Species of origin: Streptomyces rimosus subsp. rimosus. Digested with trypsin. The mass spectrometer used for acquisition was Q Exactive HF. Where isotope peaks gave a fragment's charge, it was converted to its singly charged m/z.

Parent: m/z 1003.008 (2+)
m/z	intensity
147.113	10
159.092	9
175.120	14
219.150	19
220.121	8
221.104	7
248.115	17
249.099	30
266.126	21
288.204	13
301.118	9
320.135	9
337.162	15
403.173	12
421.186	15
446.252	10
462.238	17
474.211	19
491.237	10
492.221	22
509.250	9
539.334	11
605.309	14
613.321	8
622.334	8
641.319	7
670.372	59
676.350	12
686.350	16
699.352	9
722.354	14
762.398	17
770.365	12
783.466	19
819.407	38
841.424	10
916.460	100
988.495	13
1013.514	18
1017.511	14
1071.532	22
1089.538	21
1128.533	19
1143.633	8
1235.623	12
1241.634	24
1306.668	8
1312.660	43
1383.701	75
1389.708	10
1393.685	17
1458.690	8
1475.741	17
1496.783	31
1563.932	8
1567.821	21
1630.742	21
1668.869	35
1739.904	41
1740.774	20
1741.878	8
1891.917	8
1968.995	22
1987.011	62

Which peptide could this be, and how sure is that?
QHATAIAALDEVDMPAPVR - 0.99

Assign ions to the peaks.
175.120 [y1+], 248.115 [b2-H2O+], 249.099 [b2-NH3+], 266.126 [b2+], 320.135 [b3-NH3+], 337.162 [b3+], 421.186 [b4-NH3+], 491.237 [b5-H2O+], 492.221 [b5-NH3+], 509.250 [b5+], 539.334 [y5+], 605.309 [b6-NH3+], 622.334 [b6+], 670.372 [y6+], 676.350 [b7-NH3+], 1013.514 [y9+], 1128.533 [y10+], 1241.634 [y11+], 1312.660 [y12+], 1383.701 [y13+], 1496.783 [y14+], 1567.821 [y15+], 1668.869 [y16+], 1739.904 [y17+]

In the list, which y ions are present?
y1, y5, y6, y9, y10, y11, y12, y13, y14, y15, y16 and y17.

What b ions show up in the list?
b2, b3, b5 and b6.

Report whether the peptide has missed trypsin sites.
None.

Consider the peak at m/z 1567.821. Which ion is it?
m/z 1567.821 corresponds to y15+, i.e. the last 15 residues (AIAALDEVDMPAPVR), charge 1+.